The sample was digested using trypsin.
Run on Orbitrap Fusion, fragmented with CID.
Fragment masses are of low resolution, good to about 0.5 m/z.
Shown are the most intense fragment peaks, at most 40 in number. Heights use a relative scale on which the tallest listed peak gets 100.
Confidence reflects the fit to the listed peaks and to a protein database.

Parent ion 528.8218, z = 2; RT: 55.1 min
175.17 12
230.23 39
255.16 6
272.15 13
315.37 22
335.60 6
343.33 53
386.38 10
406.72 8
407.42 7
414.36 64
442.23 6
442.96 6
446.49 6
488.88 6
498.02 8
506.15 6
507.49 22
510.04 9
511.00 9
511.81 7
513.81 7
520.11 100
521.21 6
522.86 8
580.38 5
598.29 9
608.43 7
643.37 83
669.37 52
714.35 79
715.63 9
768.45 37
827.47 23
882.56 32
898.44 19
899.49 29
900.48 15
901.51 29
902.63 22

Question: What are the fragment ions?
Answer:
175.17,y1
230.23,y4++
272.15,y2-NH3
315.37,a1
343.33,b1
386.38,a2
414.36,b2
442.23,y4-NH3
520.11,p-H2O++
580.38,b4-H2O
598.29,b4
643.37,y6
669.37,b5
714.35,y7
768.45,b6
882.56,b7

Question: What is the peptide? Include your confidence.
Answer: [TMT6plex]-LAPSAVNR (0.99)

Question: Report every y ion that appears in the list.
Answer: y1, y4, y6 and y7.